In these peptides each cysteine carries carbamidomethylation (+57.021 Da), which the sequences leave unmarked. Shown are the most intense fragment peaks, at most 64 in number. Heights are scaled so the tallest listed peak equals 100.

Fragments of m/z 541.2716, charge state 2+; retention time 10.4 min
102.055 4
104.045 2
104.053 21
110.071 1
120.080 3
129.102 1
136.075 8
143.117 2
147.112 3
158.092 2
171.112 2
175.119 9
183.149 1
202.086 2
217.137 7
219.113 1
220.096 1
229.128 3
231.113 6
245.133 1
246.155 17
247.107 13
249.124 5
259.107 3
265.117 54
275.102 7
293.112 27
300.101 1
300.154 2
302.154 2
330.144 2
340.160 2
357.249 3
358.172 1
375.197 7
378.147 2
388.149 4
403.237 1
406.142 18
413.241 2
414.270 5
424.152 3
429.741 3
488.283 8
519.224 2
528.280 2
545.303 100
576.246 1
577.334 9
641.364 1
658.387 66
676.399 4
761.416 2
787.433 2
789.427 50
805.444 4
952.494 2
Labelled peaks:
175.12,y1
246.16,y2
375.20,y3
488.28,y4
545.30,y5
658.39,y6
789.43,y7
952.49,y8
293.11,b2
424.15,b3
158.09,y1-NH3
229.13,y2-NH3
358.17,y3-NH3
528.28,y5-NH3
641.36,y6-NH3
275.10,b2-H2O
406.14,b3-H2O
519.22,b4-H2O
576.25,b5-H2O
102.06,a1
265.12,a2
143.12,internal LG-CO
171.11,internal LG
217.14,internal ML-CO
245.13,internal ML
300.15,internal GLE
302.15,internal MLG
413.24,internal LGLE
104.05,imm M
136.08,imm Y
Sequence: EYMLGLEAR (confidence 99%)
Error: +1.2 ppm | Matched intensity: 84% | Bond coverage: 8 of 8 | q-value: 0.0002 | Neutral mass: 1080.529 Da

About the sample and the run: The digesting enzyme was trypsin. Instrument: Orbitrap Fusion Lumos.